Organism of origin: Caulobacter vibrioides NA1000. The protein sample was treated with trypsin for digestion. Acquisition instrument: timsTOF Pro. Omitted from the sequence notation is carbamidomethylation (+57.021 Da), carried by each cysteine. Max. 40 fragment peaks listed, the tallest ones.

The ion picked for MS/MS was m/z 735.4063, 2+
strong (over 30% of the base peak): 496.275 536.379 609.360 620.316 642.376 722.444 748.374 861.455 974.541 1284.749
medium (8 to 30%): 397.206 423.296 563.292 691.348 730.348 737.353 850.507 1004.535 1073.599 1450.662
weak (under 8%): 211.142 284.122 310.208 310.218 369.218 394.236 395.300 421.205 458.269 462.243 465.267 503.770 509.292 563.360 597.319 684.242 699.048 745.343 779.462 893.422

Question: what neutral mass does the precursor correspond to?
1468.798 Da = 2 × (m/z − 1.00728).

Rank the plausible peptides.
GEPLVLLGAGTWTR
Chance of being right: 99%

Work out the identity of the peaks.
y7 748.374, y9 974.541, y12²⁺ 642.376, y8 861.455, y5 620.316, b6 609.360, b5 496.275, b7 722.444, internal PLVLL 536.379, y6 691.348, b4 397.206, y4 563.292, internal PLVL 423.296, b9 850.507, y10 1073.599, b8 779.462, y3 462.243, b3 284.122, internal PL 211.142